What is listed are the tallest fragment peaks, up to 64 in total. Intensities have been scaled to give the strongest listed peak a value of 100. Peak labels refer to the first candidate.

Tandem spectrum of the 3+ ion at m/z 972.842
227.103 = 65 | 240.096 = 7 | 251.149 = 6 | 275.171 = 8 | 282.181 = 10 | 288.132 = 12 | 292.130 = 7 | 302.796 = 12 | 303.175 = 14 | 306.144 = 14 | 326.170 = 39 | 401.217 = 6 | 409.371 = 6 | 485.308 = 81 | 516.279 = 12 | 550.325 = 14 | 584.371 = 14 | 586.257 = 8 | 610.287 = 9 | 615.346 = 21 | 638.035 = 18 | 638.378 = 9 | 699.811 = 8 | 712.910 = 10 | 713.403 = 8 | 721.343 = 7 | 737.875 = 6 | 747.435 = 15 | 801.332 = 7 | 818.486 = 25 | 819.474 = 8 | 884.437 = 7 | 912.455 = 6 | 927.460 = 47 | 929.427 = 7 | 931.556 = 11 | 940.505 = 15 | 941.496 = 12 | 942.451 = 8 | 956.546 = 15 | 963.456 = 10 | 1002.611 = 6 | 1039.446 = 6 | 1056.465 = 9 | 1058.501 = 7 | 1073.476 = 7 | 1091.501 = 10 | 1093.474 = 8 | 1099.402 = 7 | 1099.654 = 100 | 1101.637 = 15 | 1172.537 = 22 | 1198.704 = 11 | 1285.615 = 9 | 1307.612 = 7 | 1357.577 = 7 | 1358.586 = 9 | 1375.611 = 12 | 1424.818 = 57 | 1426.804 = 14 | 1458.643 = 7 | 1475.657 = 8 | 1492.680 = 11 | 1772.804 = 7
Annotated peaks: y2 (275.171), y4 (485.308), y5 (584.371), y6 (747.435), y7 (818.486), y8 (931.556), y9 (1002.611), y10 (1099.654), y10++ (550.325), y11 (1198.704), y13 (1424.818), y13++ (712.910), b3 (306.144), b7 (721.343), b9 (963.456), b10 (1091.501), b14 (1492.680), b3-H2O (288.132), b4-H2O (401.217), b13-H2O (1375.611), b14-NH3 (1475.657), internal PE (227.103), internal PAI (282.181), internal VPE (326.170), internal PAIAY (516.279), internal PAIAYV (615.346)
Best match: AFSISSQNQQQSSVPEVPAIAYVPLQK
Match confidence: confident, 99%
Mods: none
Monoisotopic mass: 2915.5029 Da
Share of listed intensity explained: 60%
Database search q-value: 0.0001
Species: Mus musculus
Measured neutral mass: 2915.504 Da
Residues whose order the peaks leave open: A1-S3, I4-Q7, N8-Q9, Q11-V14, P15-E16, P24-L25, Q26-K27

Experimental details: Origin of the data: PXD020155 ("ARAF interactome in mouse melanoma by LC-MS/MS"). Material from Mus musculus was analysed. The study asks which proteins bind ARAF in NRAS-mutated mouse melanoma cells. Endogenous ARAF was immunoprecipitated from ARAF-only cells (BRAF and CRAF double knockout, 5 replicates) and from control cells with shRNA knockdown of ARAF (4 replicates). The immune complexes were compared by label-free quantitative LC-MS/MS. Sample conditions: strain: NRAS-mutated mouse melanoma cells; material: cultured melanoma cells; medium: HAM F-12 with 10% fetal bovine serum; extract: anti-ARAF immunoprecipitation, on-bead tryptic digest. For digestion, trypsin was used. The measurements used Q Exactive HF-X as the mass spectrometer and HCD for fragmentation.